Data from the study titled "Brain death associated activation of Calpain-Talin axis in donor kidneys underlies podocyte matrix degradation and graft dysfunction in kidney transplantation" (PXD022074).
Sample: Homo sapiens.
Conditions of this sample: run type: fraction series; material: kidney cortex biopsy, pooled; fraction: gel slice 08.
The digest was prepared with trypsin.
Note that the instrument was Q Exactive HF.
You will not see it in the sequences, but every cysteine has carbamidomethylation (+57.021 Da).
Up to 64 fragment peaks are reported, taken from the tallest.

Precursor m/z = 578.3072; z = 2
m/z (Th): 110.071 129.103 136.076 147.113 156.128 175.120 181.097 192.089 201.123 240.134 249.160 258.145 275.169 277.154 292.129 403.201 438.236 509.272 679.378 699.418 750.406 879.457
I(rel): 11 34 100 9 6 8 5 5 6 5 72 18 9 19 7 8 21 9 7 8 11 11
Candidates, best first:
#1 LYEAGLAYQK 0.99
Modified residues: none
Calculated mass: 1154.5972 Da
Mass error: +2.3 ppm
Explained intensity: 84%
Bonds covered: 7 of 9
Organism: Homo sapiens
Measured neutral mass: 1154.600 Da
Fragment assignments: 136.076 imm Y; 249.160 a2; 129.103 y1-H2O; 438.236 y3; 277.154 b2; 258.145 y2-NH3; 879.457 y8; 750.406 y7; 147.113 y1; 275.169 y2; 509.272 y4; 679.378 y6; 292.129 internal YQ